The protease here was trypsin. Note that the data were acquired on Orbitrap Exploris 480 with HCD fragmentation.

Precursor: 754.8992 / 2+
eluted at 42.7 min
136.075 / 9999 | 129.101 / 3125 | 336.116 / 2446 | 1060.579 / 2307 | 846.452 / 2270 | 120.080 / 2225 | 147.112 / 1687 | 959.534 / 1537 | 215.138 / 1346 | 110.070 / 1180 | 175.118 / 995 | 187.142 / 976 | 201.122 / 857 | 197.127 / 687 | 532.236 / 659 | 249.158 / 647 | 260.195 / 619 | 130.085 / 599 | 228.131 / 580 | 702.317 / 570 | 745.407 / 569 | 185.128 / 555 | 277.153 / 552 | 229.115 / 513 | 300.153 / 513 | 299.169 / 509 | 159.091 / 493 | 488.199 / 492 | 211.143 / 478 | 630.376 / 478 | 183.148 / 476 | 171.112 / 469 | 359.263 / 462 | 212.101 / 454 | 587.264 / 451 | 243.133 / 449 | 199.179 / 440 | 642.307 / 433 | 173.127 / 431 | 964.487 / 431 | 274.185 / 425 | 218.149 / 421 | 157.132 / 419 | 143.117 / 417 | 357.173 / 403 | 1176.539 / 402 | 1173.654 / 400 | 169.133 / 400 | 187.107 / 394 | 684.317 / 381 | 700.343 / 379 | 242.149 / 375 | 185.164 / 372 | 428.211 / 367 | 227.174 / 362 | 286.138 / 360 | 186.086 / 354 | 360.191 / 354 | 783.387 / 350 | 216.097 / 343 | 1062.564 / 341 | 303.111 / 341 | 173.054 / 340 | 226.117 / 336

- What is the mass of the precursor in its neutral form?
  Evaluating 2 × (m/z − 1.00728) gives 1507.784 Da.

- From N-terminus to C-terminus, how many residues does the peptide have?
  14 amino acid residues.

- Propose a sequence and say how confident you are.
  GDYLTITDAAEVIK [99%]

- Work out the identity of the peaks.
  {"imm. Y": 136.075, "y1-H2O": 129.101, "b3": 336.116, "y10": 1060.579, "y8": 846.452, "y1": 147.112, "y9": 959.534, "internal LT": 215.138, "internal LT-CO": 187.142, "internal EV-CO": 201.122, "internal LT-H2O": 197.127, "b5-H2O": 532.236, "internal YL-CO": 249.158, "y2": 260.195, "y1-NH3": 130.085, "y7": 745.407, "internal YL": 277.153, "internal EV": 229.115, "internal AEV": 300.153, "y6": 630.376, "y3": 359.263, "y11": 1173.654, "b2": 173.054}

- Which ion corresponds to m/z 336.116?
  That's b3 at m/z 336.116, in other words the first 3 residues (GDY), charge 1+.

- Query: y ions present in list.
  y1, y2, y3, y6, y7, y8, y9, y10 and y11.

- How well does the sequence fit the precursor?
  The deviation from the calculated m/z of 754.8958 is +4.5 ppm.

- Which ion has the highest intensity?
  The peak at m/z 136.075 is imm. Y: the immonium ion of tyrosine.